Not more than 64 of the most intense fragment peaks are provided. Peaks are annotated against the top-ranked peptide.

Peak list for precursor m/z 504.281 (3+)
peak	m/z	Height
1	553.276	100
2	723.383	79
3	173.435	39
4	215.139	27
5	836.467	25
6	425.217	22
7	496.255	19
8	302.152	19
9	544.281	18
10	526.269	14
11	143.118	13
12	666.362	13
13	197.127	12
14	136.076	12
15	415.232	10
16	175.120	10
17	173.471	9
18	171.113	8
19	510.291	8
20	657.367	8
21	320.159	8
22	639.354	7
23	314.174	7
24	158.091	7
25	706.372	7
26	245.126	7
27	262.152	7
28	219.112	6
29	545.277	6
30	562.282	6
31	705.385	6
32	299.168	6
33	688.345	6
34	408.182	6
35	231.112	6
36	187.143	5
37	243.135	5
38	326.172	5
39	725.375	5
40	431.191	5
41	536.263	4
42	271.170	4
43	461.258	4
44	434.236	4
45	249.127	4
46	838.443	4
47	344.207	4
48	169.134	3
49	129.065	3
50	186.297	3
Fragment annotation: 553.28 -> y5, 723.38 -> y7, 215.14 -> a2, 836.47 -> y8, 425.22 -> y3, 496.26 -> y4, 544.28 -> b5-18, 143.12 -> int IG-28, 666.36 -> y6, 136.08 -> immonium Y, 175.12 -> y1, 171.11 -> int IG, 657.37 -> b6-18, 314.17 -> b3, 158.09 -> y1-17, 245.13 -> y2-17, 262.15 -> y2, 219.11 -> int AF, 243.14 -> b2, 249.13 -> int FT, 129.07 -> int GA
Proposed sequence: EIAFTIIGLGAYSR (confidence 0.99)
PTMs: none | Chemical formula: C70H111N17O20 | Intensity explained: 64% | Cleavages seen: 10 of 13 | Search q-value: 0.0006 | Protein match: Peptide chain release factor 1 (prfA, Q8R5W0) | Protein positions: 168-181 | Protein's organism: Fusobacterium nucleatum | Precursor neutral mass: 1509.821 Da | Residues whose order the peaks leave open: E1-I2, F4-I6

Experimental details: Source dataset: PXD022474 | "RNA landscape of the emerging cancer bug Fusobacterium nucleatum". organism=Fusobacterium nucleatum subsp. nucleatum ATCC 23726. Sample details: strain: ATCC 23726. Proteolytic enzyme: trypsin. Instrument: Orbitrap Fusion; fragmentation: HCD.